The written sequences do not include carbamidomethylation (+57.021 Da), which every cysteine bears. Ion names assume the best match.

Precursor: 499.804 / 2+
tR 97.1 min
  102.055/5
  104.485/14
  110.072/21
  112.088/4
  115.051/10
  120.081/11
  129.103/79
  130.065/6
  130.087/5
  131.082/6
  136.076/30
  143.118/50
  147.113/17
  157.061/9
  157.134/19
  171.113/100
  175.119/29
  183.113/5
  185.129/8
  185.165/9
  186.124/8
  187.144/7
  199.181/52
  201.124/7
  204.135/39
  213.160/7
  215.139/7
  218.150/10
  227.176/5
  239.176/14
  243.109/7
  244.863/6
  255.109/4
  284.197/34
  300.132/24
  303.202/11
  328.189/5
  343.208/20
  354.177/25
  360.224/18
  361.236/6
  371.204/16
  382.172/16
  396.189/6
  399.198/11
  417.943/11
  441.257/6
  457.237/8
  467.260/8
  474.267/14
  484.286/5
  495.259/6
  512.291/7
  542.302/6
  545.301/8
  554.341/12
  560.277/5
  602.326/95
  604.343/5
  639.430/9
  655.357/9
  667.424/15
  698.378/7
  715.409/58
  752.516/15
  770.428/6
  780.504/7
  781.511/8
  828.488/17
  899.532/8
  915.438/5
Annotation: 129.103 = y1-H2O+, 130.087 = y1-NH3+, 143.118 = a2+, 147.113 = y1+, 157.134 = int. AI-CO, 171.113 = b2+, 185.129 = int. AI, 186.124 = y2-H2O+, 199.181 = int. II-CO, 204.135 = y2+, 227.176 = int. II, 243.109 = int. GAN, 284.197 = b3+, 300.132 = int. GANG, 303.202 = y3+, 360.224 = y4+, 457.237 = y5-NH3+, 474.267 = y5+, 545.301 = y6+, 602.326 = y7+, 698.378 = y8-NH3+, 715.409 = y8+, 828.488 = y9+, 899.532 = y10+
Suggested sequence: VAIIGANGVGK (prob. 99%)
Monoisotopic mass: 997.5920 Da | Cleavages seen: 10 of 10 | From protein: ABC transporter, ATP-binding protein YbiT (L490_2851, A0ABR4RD17) | Measured neutral mass: 997.593 Da | Order not shown by the fragments: none

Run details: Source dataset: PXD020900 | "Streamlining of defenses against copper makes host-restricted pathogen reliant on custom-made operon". Derived from Bordetella bronchiseptica. Experimental condition: material: cells; medium: Stainer-Scholte medium. Protease used: trypsin. Instrument for these spectra: Q Exactive.